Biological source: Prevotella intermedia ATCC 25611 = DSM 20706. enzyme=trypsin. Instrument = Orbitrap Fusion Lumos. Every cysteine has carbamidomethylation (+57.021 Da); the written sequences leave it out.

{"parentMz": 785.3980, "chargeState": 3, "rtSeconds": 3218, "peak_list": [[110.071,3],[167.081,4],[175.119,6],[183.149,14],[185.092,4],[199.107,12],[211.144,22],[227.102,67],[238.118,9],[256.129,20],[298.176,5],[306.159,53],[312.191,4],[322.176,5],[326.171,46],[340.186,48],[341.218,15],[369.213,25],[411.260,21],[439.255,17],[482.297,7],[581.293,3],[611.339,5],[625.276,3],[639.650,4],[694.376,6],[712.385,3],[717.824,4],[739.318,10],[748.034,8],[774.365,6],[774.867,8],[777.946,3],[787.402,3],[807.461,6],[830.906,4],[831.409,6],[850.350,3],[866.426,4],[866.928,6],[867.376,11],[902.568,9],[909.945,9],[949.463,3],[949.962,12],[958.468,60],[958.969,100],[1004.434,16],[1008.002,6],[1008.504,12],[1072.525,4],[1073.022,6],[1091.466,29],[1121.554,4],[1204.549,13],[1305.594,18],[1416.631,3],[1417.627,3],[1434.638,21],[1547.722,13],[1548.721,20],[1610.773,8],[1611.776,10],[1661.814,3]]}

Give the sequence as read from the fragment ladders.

The neutral mass calculated from the precursor m/z 785.3980 and charge 3+ is 2353.172 Da.

Reading the y ions from the C-terminus, with water plus a proton (19.018) as the start:
y1 175.119: +156.101 = R
y2 306.159: +131.040 = M
y 625.276: +319.117 = a gap of unknown composition
y 739.318: +114.042 = N
y 867.376: +128.058 = Q
y 1004.434: +137.058 = H
y 1091.466: +87.032 = S
y 1204.549: +113.083 = L/I
y 1305.594: +101.045 = T
y 1434.638: +129.044 = E
y 1547.722: +113.084 = L/I
The gap from the last y ion to the whole peptide (MH+) is 806.46, which corresponds to a gap of unknown composition

The b series is read from the N-terminus and starts from a proton (1.007):
b2 211.144: +210.137 = possibly L/I + P
b3 340.186: +129.042 = E
b4 439.255: +99.069 = V
b 694.376: +255.121 = a gap of unknown composition
b 807.461: +113.085 = L/I

Result: <210.137>EV<255.121>LLETLSHQN<319.117>MR, incomplete where a mass is shown. L is written for L/I.

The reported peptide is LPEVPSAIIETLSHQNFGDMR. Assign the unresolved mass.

- LP: calculated 210.137, observed 210.137
- PSA: calculated 255.122, observed 255.121
- FGD: calculated 319.117, observed 319.117
Total: 2353.174 Da calculated, 2353.172 Da from the precursor.

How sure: 99%
Annotated peaks:
y1: 175.119
y2: 306.159
y5: 625.276
y6: 739.318
y7: 867.376
y8: 1004.434
y9: 1091.466
y10: 1204.549
y11: 1305.594
y12: 1434.638
y12²⁺: 717.824
y13: 1547.722
y13²⁺: 774.365
y14²⁺: 830.906
y15²⁺: 866.426
y16²⁺: 909.945
y17²⁺: 958.468
y18²⁺: 1008.002
y19²⁺: 1072.525
b2: 211.144
b3: 340.186
b4: 439.255
b7: 694.376
b8: 807.461
y7-NH3: 850.350
y12-H2O: 1416.631
y17-H2O²⁺: 949.463
y17-NH3²⁺: 949.962
b3-H2O: 322.176
a2: 183.149
a3: 312.191
a4: 411.260
PS-H2O internal: 167.081
PS internal: 185.092
PE-CO internal: 199.107
PE internal: 227.102
PSA-H2O internal: 238.118
PSA internal: 256.129
PEV internal: 326.171
PSAI internal: 369.213
PSAII internal: 482.297
PEVPSA internal: 581.293
PSAIIE internal: 611.339
immonium H: 110.071
y13²⁺ 13C: 774.867
y14²⁺ 13C: 831.409
y15²⁺ 13C: 866.928
y17²⁺ 13C: 958.969
y18²⁺ 13C: 1008.504
y19²⁺ 13C: 1073.022
y12-H2O 13C: 1417.627
y13 13C: 1548.721